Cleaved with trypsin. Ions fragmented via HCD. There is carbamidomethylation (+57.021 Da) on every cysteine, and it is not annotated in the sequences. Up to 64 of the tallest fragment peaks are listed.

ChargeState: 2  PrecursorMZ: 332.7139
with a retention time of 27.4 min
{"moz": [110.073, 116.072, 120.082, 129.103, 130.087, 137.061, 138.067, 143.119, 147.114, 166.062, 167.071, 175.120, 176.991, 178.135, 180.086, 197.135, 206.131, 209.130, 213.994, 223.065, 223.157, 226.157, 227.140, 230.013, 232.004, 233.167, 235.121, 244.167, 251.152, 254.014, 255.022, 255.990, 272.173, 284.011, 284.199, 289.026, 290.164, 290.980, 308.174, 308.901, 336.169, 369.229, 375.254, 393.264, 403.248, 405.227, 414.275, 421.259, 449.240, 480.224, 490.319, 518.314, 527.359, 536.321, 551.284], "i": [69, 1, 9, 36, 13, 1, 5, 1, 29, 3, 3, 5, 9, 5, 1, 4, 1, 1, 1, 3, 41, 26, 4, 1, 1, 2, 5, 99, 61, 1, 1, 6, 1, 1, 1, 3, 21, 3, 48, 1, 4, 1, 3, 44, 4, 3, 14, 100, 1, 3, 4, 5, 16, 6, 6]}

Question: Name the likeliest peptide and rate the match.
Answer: HLGIPK - 95%

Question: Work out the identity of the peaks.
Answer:
- 421.259: b4
- 244.167: y2
- 110.073: imm. H
- 251.152: b2
- 308.174: b3
- 393.264: a4
- 223.157: a2
- 129.103: y1-H2O
- 147.114: y1
- 226.157: y2-H2O
- 290.164: b3-H2O
- 527.359: y5
- 414.275: y4
- 130.087: y1-NH3
- 518.314: b5
- 227.140: y2-NH3
- 490.319: a5
- 403.248: b4-H2O
- 284.199: int. LGI

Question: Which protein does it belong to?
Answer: Protein-arginine deiminase type-3 (PADI3, Q9ULW8), residues 596 to 601 (other genes whose proteins hold it: 2).